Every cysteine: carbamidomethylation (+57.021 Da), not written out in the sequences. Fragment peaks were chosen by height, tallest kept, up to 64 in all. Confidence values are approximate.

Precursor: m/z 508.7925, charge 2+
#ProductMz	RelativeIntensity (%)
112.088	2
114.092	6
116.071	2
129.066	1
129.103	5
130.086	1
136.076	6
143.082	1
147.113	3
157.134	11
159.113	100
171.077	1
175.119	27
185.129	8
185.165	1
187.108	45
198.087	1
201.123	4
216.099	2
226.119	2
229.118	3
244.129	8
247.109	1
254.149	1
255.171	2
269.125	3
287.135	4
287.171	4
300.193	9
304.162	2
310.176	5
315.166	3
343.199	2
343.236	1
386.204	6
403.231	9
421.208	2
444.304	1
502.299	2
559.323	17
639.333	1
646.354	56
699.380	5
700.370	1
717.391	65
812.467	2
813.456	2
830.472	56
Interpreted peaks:
ion	m/z
y1 +R	175.12
y2 +E	304.16
y3 +V	403.23
y4 +V	502.30
y5 +G	559.32
y6 +S	646.35
y7 +A	717.39
y8 +L	830.47
b2 +SV	187.11
b3 +L	300.19
y2-NH3	287.14
y3-NH3	386.20
y6-NH3 2+	315.17
y7-H2O	699.38
y7-NH3	700.37
y8-H2O	812.47
y8-NH3	813.46
a2	159.11
LA-CO internal	157.13
LA internal	185.13
ASG-H2O internal	198.09
VE-CO internal	201.12
ASG internal	216.10
SGV-H2O internal	226.12
VE internal	229.12
SGV internal	244.13
SGVV internal	343.20
Imm-R-NH3	112.09
Best hit: SVLASGVVER (99%)
Modified residues: none
Formula: C43H77N13O15
Precursor mass error: +4.2 ppm
Matched intensity: 90%
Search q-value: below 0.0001
Protein match: Acetate kinase (ackA, A0AA87TG05)
Location: 24-33
Observed mass: 1015.570 Da
Residues whose order the peaks leave open: S1-V2

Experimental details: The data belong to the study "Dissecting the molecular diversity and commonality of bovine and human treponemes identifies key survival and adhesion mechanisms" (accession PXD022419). Recorded for this sample: material: cell pellet. Protein digestion was performed with trypsin. These spectra were measured on Q Exactive.